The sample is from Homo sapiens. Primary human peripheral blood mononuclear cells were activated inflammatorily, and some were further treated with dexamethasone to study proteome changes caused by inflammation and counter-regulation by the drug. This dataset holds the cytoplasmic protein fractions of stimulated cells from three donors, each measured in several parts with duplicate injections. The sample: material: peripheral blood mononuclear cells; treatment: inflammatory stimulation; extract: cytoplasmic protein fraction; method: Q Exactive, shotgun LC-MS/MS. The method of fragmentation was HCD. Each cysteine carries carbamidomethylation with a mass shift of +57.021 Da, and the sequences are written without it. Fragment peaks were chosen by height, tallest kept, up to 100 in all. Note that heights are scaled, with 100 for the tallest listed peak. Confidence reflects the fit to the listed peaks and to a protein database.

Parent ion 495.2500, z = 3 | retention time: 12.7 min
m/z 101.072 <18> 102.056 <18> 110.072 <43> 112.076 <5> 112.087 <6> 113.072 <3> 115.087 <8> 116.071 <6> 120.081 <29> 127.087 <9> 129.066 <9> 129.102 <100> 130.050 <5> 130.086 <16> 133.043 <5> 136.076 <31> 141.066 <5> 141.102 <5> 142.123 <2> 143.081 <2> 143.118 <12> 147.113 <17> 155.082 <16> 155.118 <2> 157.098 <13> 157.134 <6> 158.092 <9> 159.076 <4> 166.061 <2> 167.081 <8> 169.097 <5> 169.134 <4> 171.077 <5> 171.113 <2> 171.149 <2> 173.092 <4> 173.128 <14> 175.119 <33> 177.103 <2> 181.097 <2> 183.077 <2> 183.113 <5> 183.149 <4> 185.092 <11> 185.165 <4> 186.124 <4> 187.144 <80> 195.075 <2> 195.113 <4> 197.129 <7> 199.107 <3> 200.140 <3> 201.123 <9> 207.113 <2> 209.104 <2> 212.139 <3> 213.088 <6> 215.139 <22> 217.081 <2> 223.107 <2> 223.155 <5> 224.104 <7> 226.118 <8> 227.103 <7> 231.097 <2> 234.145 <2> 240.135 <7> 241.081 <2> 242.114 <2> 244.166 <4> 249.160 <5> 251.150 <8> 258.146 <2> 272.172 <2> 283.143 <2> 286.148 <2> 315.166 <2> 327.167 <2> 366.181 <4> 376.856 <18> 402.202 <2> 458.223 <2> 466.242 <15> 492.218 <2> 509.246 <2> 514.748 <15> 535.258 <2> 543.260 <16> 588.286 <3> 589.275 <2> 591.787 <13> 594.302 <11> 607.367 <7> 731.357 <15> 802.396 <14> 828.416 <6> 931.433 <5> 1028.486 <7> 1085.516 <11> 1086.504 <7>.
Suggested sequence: TLSPGPEAHQGFSR
Certainty: confident
Mods: none | Precursor error: +4.5 ppm | Protein: CREB-regulated transcription coactivator 3 (CRTC3, Q6UUV7) | Residues: 394-407 | Taxon: Homo sapiens | Observed mass: 1482.728 Da | Order taken from the database: T1-L2, G11-S13
Peak annotations: 101.072 -> immonium Q | 102.056 -> immonium E | 110.072 -> immonium H | 112.087 -> immonium R-NH3 | 120.081 -> immonium F | 158.092 -> y1-NH3 | 175.119 -> y1 | 187.144 -> a2 | 197.129 -> b2-H2O | 215.139 -> b2 | 224.104 -> SPG-H2O internal | 242.114 -> SPG internal | 366.181 -> y6(2+) | 466.242 -> y4 | 514.748 -> y9(2+) | 543.260 -> y10(2+) | 589.275 -> PGPEAH internal | 591.787 -> y11(2+) | 594.302 -> y5 | 731.357 -> y6 | 802.396 -> y7 | 931.433 -> y8 | 1028.486 -> y9 | 1085.516 -> y10